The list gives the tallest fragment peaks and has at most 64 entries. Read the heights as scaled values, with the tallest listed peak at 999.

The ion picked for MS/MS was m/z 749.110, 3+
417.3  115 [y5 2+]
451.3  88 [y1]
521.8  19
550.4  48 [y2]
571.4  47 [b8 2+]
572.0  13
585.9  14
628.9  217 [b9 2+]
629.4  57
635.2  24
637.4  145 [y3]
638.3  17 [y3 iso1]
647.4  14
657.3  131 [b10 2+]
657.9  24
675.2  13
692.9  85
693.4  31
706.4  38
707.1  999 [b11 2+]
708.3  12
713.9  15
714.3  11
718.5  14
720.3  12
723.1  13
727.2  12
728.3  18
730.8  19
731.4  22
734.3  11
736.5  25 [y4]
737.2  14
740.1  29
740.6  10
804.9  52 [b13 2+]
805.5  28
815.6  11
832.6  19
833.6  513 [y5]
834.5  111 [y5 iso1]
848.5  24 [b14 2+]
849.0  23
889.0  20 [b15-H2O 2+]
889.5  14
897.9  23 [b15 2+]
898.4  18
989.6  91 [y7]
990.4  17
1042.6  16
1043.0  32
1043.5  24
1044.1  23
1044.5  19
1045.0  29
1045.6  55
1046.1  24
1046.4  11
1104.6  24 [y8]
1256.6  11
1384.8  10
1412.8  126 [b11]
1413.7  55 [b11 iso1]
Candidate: [TMTpro]-RGEPQGLVDGVPVSVK[TMTpro], probability 99%
Modifications: a TMTpro tag on the N-terminus and a TMTpro tag on K16
Theoretical neutral mass: 2244.3087 Da
Intensity explained: 76%
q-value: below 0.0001
Source protein: Amidase (KY5_2970, A0A291Q8V3)
Protein positions: 65-80
Protein's organism: Streptomyces formicae
Order not shown by the fragments: R1-V8

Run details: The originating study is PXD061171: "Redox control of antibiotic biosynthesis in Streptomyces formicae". The sample comes from Streptomyces formicae. Digest: trypsin. Instrument: Orbitrap Eclipse, CID. Fragment m/z values are accurate only to about 0.5.